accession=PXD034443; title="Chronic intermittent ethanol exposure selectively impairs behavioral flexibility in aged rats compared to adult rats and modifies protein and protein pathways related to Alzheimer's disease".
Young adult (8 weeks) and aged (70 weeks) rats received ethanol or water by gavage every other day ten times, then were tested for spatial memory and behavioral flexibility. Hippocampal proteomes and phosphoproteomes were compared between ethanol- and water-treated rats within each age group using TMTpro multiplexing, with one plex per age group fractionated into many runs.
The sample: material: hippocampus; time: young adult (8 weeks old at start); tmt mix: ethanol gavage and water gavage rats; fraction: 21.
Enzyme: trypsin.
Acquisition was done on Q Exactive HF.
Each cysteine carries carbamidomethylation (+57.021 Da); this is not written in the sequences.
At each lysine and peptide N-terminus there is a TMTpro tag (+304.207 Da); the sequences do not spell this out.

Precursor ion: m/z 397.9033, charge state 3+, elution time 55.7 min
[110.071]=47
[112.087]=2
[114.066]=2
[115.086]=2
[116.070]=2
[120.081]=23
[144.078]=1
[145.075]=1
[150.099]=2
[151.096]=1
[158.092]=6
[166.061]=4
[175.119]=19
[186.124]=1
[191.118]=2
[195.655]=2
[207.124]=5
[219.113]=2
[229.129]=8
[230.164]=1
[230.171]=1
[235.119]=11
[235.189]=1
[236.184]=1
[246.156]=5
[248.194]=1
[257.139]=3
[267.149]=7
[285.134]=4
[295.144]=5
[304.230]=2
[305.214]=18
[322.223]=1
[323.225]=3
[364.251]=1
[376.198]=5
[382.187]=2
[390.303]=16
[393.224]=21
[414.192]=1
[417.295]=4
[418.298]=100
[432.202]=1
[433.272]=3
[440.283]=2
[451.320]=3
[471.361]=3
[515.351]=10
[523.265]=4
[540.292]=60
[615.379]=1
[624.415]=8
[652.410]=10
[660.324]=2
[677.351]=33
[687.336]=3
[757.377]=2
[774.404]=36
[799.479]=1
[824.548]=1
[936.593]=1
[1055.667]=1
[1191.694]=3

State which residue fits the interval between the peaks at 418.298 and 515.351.
Gap 97.053: proline (P), residue mass 97.053.

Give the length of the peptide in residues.
Residue count: 7.

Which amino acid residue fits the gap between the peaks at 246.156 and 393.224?
Spacing 147.068 -> phenylalanine (F), residue mass 147.068.

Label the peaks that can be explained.
175.119 -> y1 +R, 246.156 -> y2 +A, 393.224 -> y3 +F, 540.292 -> y4 +F, 677.351 -> y5 +H, 774.404 -> y6 +P, 418.298 -> b1 +L, 515.351 -> b2 +P, 652.410 -> b3 +H, 799.479 -> b4 +F, 158.092 -> y1-NH3, 229.129 -> y2-NH3, 376.198 -> y3-NH3, 523.265 -> y4-NH3, 660.324 -> y5-NH3, 757.377 -> y6-NH3, 390.303 -> a1, 624.415 -> a3, 1191.694 -> p, 191.118 -> int. FA-CO, 207.124 -> int. PH-CO, 219.113 -> int. FA, 235.119 -> int. PH, 257.139 -> int. HF-CO, 267.149 -> int. FF-CO, 285.134 -> int. HF, 295.144 -> int. FF, 382.187 -> int. PHF, 432.202 -> int. HFF, 110.071 -> Imm-H, 112.087 -> Imm-R-NH3, 120.081 -> Imm-F, 305.214 -> cleaved tag

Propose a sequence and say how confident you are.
{"LPHFFAR": "confident, 99%"}

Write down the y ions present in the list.
y1, y2, y3, y4, y5 and y6.